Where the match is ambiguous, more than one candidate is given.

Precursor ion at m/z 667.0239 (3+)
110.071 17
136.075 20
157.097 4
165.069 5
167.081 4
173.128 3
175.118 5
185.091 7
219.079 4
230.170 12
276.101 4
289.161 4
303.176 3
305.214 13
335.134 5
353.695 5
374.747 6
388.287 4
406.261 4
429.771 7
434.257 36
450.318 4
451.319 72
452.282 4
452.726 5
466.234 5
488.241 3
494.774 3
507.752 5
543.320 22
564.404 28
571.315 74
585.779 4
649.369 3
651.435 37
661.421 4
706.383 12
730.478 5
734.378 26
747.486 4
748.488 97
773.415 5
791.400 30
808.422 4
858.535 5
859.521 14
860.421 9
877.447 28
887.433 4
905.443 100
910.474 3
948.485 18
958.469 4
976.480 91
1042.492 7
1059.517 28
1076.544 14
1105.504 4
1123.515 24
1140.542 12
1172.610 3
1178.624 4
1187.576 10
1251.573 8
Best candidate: [TMTpro]-EHYGNAM[Oxidation]QPSIK[TMTpro]
Confidence: 0.99
Mods: a TMTpro tag on the N-terminus, oxidation on M7 and a TMTpro tag on K12
Chemical formula: C75[13C]14H141N19[15N]4O26S
Theoretical neutral mass: 1998.0490 Da
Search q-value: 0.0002
Protein match: Phytanoyl-CoA hydroxylase-interacting protein-like (Phyhipl, Q8BGT8)
Location: 199-210
Order not fixed by the main ion series: none
Interpreted peaks:
- 905.443: b5
- 748.488: y4
- 976.480: b6
- 571.315: b2
- 451.319: y1
- 651.435: y3
- 434.257: b1
- 791.400: b4
- 564.404: y2
- 877.447: a5
- 1059.517: b7-CH4SO
- 734.378: b3
- 1123.515: b7
- 543.320: a2
- 136.075: imm Y
- 948.485: a6
- 110.071: imm H
- 859.521: y5-NH3
- 305.214: whole tag
- 706.383: a3
- 1187.576: b8-CH4SO
- 1251.573: b8
- 185.091: internal-PS
- 429.771: y5-H2O 2+
- 374.747: y4 2+
- 858.535: y5-H2O
- 335.134: internal-YGN
- 730.478: y4-H2O
- 958.469: b6-H2O
- 1105.504: b7-H2O
- 406.261: a1
- 219.079: internal-AM[Oxidation]
- 167.081: internal-PS-H2O
- 887.433: b5-H2O
- 276.101: internal-M[Oxidation]Q
- 157.097: internal-PS-CO

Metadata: Species: Mus musculus. The sample: strain: C57BL/6J; genotype: wild type; mixed in run: ages 6, 15, 24 and 30 months. enzyme=trypsin. The mass spectrometer was Orbitrap Fusion Lumos.